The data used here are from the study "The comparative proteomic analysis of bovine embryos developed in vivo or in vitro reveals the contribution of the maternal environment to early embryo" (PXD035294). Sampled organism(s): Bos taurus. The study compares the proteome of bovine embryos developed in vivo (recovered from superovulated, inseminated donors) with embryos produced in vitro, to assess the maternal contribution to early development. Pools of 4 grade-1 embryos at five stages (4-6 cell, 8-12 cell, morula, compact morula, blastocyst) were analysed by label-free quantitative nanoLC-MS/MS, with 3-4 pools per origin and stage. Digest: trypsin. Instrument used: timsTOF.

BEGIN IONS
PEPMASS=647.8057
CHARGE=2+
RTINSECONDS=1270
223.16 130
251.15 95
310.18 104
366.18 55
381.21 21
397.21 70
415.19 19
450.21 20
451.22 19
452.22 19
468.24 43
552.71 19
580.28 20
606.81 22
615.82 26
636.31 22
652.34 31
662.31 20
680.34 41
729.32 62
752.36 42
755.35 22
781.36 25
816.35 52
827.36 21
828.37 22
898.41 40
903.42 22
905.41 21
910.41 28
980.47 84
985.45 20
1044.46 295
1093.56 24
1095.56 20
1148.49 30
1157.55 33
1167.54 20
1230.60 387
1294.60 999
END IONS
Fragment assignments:
310.18 → y2 +YK
397.21 → y3 +S
468.24 → y4 +A
729.32 → y6 +NM(ox)
816.35 → y7 +S
1044.46 → y9 +DL
1157.55 → y10 +L
251.15 → b2 +HL
366.18 → b3 +D
680.34 → b6 +LSN
827.36 → b7 +M(ox)
898.41 → b8 +A
1148.49 → b10 +SY
451.22 → y4-NH3
752.36 → y7-CH4SO
980.47 → y9-CH4SO
662.31 → b6-H2O
223.16 → a2
652.34 → a6
1294.60 → p
Top candidate: HLDLSNM(ox)ASYK (confidence 0.99)
Calculated mass: 1293.6023 Da; Precursor mass error: -4.2 ppm; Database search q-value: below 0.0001; From protein: Protein kinase C and casein kinase substrate in neurons 2 (PACSIN2, Q1RMR9); Residues: 254-264; Taxon: Bos taurus